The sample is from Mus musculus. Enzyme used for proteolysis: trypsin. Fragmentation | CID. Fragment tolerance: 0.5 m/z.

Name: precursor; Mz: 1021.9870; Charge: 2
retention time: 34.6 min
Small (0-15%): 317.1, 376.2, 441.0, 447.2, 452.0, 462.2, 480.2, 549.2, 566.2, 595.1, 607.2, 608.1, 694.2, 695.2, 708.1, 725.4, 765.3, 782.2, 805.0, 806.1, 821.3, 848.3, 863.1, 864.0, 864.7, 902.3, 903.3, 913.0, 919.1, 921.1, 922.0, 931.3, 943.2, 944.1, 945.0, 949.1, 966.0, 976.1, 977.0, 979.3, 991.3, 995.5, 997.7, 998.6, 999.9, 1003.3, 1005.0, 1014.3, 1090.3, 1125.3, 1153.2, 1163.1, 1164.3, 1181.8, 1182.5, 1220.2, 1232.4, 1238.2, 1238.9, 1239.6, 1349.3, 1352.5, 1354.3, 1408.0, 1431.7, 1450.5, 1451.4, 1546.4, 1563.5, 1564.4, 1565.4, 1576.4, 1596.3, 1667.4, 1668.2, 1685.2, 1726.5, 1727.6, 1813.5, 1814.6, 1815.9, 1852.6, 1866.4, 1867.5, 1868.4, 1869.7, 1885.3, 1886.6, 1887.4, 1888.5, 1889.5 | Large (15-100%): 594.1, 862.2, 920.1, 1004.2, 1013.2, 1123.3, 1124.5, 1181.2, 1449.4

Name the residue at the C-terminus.
Lysine (K).

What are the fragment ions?
376.2 -> y1, 447.2 -> y2, 452.0 -> a2, 462.2 -> b2-H2O, 566.2 -> a3, 594.1 -> b3, 595.1 -> b3 M+1, 607.2 -> y3, 608.1 -> y3 M+1, 694.2 -> y4, 695.2 -> y4 M+1, 725.4 -> y11++, 782.2 -> y12++, 862.2 -> y6, 863.1 -> y6 M+1, 902.3 -> b6-H2O, 920.1 -> b6, 921.1 -> b6 M+1, 1004.2 -> b7-NH3 or y7-H2O, 1013.2 -> prec-H2O++, 1123.3 -> y8, 1124.5 -> y8 M+1, 1153.2 -> a8, 1164.3 -> b8-NH3, 1181.2 -> b8, 1238.2 -> y9, 1349.3 -> b10, 1449.4 -> y11, 1450.5 -> y11 M+1, 1546.4 -> y12-NH3, 1563.5 -> y12, 1564.4 -> y12 M+1, 1596.3 -> b12, 1667.4 -> b13, 1726.5 -> y13, 1727.6 -> y13 M+1

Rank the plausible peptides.
[+229.1629]-SYNPNDTC[+57.0215]PASC[+57.0215]AK[+229.1629]
Probability correct: 99%

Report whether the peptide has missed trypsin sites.
Missed cleavages: none.

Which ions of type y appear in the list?
y1, y2, y3, y4, y6, y8, y9, y11, y12 and y13.